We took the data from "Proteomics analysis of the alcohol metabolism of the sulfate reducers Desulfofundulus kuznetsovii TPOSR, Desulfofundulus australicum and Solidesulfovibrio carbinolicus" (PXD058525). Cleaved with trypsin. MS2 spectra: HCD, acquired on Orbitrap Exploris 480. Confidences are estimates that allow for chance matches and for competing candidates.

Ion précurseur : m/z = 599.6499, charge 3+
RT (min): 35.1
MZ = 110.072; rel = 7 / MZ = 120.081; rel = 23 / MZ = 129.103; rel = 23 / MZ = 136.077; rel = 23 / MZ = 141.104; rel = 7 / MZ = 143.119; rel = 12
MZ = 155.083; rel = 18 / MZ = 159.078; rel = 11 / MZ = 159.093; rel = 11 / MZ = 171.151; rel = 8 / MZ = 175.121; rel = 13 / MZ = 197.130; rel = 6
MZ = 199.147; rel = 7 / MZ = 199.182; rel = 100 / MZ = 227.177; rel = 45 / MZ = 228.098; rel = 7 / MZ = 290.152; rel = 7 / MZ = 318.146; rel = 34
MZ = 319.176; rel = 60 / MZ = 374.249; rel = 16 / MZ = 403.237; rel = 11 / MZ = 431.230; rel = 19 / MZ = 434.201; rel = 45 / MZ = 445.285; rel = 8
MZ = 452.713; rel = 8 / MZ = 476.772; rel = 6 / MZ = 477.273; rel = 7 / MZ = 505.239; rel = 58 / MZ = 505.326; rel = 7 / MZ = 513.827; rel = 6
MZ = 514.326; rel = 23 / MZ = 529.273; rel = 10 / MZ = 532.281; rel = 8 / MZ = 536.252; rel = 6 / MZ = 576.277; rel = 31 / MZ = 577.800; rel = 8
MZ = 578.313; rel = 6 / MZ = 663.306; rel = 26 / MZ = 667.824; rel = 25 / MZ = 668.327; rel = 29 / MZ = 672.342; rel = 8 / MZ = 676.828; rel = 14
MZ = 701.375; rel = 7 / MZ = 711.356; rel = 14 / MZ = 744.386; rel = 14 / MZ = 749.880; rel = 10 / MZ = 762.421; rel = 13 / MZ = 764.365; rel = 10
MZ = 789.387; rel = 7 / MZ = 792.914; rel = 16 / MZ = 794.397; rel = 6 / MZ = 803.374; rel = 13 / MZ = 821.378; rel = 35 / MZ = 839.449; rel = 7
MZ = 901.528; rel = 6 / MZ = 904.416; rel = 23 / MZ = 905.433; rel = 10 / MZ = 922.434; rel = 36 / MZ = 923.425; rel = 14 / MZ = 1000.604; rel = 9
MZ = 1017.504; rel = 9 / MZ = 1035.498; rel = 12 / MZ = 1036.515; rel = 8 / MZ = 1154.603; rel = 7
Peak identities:
  175.121 y(1) +R
  319.176 y(3) +SG
  434.201 y(4) +N(deam)
  505.239 y(5) +A
  576.277 y(6) +A
  663.306 y(7) +S
  764.365 y(8) +T
  821.378 y(9) +G
  922.434 y(10) +T
  1035.498 y(11) +L
  676.828 y(14)++ +PGY
  227.177 b(2) +LI
  374.249 b(3) +F
  445.285 b(4) +A
  762.421 b(7) +PGY
  803.374 y(9)-H2O
  904.416 y(10)-H2O
  452.713 y(10)-H2O++
  1017.504 y(11)-H2O
  667.824 y(14)-H2O++
  668.327 y(14)-NH3++
  199.182 a(2)
  155.083 internal PG
  159.078 internal TG
  318.146 internal PGY
  431.230 internal PGYL
  532.281 internal PGYLT
  120.081 F immonium
  136.077 Y immonium
Interpretation: LIFAPGYLTGTSAAN(deam)SGR (99%)
Share of listed intensity explained: 70%; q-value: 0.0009; Protein match: Aldehyde ferredoxin oxidoreductase (C3Y92_00790, A0A4V0YQC8); Location: 53-70; Observed mass: 1795.928 Da